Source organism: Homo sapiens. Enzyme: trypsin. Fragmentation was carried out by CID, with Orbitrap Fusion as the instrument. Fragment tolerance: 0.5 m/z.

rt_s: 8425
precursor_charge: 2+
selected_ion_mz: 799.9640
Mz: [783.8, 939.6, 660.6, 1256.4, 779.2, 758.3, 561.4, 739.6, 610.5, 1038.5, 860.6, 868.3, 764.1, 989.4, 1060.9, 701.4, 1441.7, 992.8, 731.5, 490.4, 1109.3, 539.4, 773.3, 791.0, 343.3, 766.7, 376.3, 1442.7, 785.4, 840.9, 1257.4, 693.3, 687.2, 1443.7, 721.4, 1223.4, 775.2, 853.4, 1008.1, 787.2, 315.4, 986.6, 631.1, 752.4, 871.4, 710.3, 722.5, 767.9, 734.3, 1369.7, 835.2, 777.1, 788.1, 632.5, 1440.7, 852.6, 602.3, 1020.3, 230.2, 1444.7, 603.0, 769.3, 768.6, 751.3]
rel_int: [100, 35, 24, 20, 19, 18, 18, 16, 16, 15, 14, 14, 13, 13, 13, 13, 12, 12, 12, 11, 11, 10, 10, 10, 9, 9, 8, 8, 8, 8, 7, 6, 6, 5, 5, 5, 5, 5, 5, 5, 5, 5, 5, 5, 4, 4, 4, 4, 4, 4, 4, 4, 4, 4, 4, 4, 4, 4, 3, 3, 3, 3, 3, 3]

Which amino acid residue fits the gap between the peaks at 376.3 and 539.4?
The spacing of 163.1 matches tyrosine (Y), whose residue mass is 163.1.

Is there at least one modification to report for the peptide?
Yes (a TMT 6/10/11-plex tag on the N-terminus and a TMT 6/10/11-plex tag on K10).

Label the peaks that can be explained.
y1 +K[+229.1629] 376.3
y2 +Y 539.4
y3 +A 610.5
y4 +E 739.6
y5 +E 868.3
y6 +A 939.6
y7 +V 1038.5
b1 +[+229.1629]-I 343.3
b2 +F 490.4
b3 +A 561.4
b4 +V 660.6
b5 +A 731.5
b6 +E 860.6
b7 +E 989.4
y4-H2O 721.4
a1 315.4
a4 632.5
parent-H2O^2+ 791.0

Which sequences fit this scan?
1. [+229.1629]-IFAVAEEAYK[+229.1629]: 0.99

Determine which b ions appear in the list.
b1, b2, b3, b4, b5, b6 and b7.

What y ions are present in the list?
y1, y2, y3, y4, y5, y6 and y7.

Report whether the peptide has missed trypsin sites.
Zero.